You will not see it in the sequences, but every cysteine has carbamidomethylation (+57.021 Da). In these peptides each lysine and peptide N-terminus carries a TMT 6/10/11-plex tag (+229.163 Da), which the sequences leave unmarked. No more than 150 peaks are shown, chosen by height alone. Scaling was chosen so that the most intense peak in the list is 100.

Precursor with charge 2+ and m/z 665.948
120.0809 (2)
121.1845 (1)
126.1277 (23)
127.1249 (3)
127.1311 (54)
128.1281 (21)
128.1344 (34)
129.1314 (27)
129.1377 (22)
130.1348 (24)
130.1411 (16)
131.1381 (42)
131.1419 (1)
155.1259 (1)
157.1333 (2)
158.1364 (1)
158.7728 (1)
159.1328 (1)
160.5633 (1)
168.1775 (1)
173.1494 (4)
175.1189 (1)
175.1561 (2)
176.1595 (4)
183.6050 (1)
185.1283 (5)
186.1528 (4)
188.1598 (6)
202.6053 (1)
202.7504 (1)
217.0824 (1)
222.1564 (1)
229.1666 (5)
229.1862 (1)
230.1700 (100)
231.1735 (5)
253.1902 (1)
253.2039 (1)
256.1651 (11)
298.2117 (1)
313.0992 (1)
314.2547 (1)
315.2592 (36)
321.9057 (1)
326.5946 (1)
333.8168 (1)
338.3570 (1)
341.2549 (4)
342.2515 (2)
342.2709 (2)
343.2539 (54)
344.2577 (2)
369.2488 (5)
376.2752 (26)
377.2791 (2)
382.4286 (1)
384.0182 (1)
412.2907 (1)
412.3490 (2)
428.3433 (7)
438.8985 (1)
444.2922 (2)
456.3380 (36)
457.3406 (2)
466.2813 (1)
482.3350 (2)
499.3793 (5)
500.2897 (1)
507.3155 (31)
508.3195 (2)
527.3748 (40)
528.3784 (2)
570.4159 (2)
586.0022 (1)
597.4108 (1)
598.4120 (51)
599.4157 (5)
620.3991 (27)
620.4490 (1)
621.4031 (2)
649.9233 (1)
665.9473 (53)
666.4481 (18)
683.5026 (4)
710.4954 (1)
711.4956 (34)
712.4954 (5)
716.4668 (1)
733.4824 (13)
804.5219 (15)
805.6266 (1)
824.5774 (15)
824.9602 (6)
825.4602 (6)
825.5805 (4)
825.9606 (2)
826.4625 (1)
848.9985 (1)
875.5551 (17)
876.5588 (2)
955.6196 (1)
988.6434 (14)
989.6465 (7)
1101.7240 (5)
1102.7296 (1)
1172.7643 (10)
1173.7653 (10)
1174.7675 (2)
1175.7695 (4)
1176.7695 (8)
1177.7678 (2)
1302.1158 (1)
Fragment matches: 376.28 (y1) | 507.32 (y2) | 620.40 (y3) | 733.48 (y4) | 804.52 (y5) | 875.56 (y6) | 988.64 (y7) | 343.25 (b1) | 456.34 (b2) | 527.37 (b3) | 598.41 (b4) | 711.50 (b5) | 824.58 (b6) | 955.62 (b7) | 315.26 (a1) | 428.34 (a2) | 499.38 (a3) | 570.42 (a4) | 683.50 (a5) | 665.95 (prec++) | 157.13 (internal LA-CO) | 185.13 (internal LA) | 256.17 (internal LAA) | 298.21 (internal AII) | 369.25 (internal LAAI) | 230.17 (intact tag) | 126.13 (reporter) | 127.12 (reporter) | 127.13 (reporter) | 128.13 (reporter) | 128.13 (reporter) | 129.13 (reporter) | 129.14 (reporter) | 130.13 (reporter) | 130.14 (reporter) | 131.14 (reporter) | 131.14 (reporter) | 231.17 (intact tag isotope) | 344.26 (b1 isotope) | 377.28 (y1 isotope) | 457.34 (b2 isotope) | 508.32 (y2 isotope) | 528.38 (b3 isotope) | 599.42 (b4 isotope) | 621.40 (y3 isotope) | 666.45 (prec++ isotope) | 712.50 (b5 isotope) | 825.58 (b6 isotope) | 876.56 (y6 isotope) | 989.65 (y7 isotope)
Peptide: ILAAIIMK
Probability: 0.99
Elemental formula: C57[13C]8H117N11[15N]2O13S; Calculated monoisotopic mass: 1329.8824 Da; Species: Homo sapiens; Measured neutral mass: 1329.881 Da

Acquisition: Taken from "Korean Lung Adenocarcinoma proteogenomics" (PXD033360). Taxon: Homo sapiens. Experimental condition: material: lung tissue; clinical group: never-smoker lung adenocarcinoma without EGFR or ALK alteration; extract: tryptic peptides, high-pH reversed-phase fraction, global proteome; fraction: 20. The protein sample was treated with trypsin for digestion. Data were collected with HCD fragmentation on Q Exactive.